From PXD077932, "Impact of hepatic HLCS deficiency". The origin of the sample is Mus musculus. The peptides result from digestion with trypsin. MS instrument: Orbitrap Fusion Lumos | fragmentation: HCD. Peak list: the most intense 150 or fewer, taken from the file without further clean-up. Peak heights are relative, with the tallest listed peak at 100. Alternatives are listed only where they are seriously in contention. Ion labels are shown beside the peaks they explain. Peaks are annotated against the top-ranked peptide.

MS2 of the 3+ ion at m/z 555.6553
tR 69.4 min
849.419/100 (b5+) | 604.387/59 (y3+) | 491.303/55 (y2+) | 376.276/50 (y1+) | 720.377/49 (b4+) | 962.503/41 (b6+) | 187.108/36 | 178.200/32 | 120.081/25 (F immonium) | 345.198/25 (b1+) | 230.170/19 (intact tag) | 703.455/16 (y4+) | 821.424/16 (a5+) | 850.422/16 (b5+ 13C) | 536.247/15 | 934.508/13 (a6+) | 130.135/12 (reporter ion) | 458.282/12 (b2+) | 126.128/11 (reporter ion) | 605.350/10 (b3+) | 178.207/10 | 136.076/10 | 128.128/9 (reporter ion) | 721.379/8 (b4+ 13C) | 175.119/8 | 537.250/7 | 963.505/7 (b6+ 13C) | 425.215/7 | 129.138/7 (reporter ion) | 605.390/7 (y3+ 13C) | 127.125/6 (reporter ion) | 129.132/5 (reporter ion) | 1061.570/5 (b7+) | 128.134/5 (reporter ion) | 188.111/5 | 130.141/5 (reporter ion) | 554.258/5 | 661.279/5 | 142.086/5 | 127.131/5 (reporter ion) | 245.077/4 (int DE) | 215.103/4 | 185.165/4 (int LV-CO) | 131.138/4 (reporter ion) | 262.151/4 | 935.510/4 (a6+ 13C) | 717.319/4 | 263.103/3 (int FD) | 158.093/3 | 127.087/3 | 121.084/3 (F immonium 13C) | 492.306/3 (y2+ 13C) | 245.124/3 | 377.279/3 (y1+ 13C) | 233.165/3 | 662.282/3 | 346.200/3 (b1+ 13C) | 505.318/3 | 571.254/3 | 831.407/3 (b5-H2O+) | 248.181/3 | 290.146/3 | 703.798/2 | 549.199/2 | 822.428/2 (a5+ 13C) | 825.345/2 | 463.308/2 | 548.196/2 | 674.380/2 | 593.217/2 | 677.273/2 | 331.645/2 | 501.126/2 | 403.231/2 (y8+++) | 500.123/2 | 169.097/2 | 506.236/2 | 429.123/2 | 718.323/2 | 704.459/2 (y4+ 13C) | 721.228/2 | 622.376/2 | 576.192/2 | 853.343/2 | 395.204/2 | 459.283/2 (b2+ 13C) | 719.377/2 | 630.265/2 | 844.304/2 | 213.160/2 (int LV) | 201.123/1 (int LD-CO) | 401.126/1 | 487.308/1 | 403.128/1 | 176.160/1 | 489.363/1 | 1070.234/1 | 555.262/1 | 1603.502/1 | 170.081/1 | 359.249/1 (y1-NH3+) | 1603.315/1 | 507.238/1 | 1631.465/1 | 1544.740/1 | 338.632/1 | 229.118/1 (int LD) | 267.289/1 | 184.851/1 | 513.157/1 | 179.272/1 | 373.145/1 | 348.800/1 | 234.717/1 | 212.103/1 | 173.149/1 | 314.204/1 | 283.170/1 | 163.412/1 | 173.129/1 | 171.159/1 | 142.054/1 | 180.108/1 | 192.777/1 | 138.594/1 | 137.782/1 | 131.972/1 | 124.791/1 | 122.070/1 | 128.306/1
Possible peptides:
  [TMT6plex]-N[Deamidated]LFDELVLDK[TMT6plex] (0.99)
Formula: C71[13C]8H127N13[15N]2O23
Calculated monoisotopic mass: 1663.9438 Da
Intensity explained: 71%
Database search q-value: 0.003
Protein match: Murinoglobulin-1 (Mug1, P28665)
Species: Mus musculus
Precursor neutral mass: 1663.944 Da
Residues whose order the peaks leave open: none